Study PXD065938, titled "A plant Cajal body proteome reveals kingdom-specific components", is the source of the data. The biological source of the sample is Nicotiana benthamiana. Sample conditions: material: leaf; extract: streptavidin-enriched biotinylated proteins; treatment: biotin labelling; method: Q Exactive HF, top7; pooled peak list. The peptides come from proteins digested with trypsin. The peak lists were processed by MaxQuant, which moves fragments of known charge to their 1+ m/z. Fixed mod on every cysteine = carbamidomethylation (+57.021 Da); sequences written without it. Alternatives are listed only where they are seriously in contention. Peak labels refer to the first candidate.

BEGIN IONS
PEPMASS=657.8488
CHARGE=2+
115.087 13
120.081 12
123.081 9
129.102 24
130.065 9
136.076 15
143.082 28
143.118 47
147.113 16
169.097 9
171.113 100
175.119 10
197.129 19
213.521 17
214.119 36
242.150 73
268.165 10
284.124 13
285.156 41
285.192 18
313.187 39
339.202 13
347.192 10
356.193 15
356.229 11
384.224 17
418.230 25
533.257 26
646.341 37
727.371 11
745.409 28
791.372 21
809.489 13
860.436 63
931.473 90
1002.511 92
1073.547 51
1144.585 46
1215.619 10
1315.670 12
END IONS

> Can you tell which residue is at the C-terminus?
That is lysine (K).

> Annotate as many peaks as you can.
147.11 y1 +K; 347.19 y3 +AQ[+0.9840]; 418.23 y4 +A; 533.26 y5 +D; 646.34 y6 +L; 745.41 y7 +V; 860.44 y8 +D; 931.47 y9 +A; 1002.51 y10 +A; 1073.55 y11 +A; 1144.59 y12 +A; 1215.62 y13 +A; 171.11 b2 +VA; 242.15 b3 +A; 313.19 b4 +A; 384.22 b5 +A; 129.10 y1-H2O; 143.12 a2; 285.19 a4; 356.23 a5; 115.09 AA-CO internal; 143.08 AA internal; 214.12 AAA internal; 285.16 AAAA internal

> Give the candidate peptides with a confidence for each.
VAAAAADVLDAAQ[+0.9840]K
Match confidence: 0.98
Other candidates: none found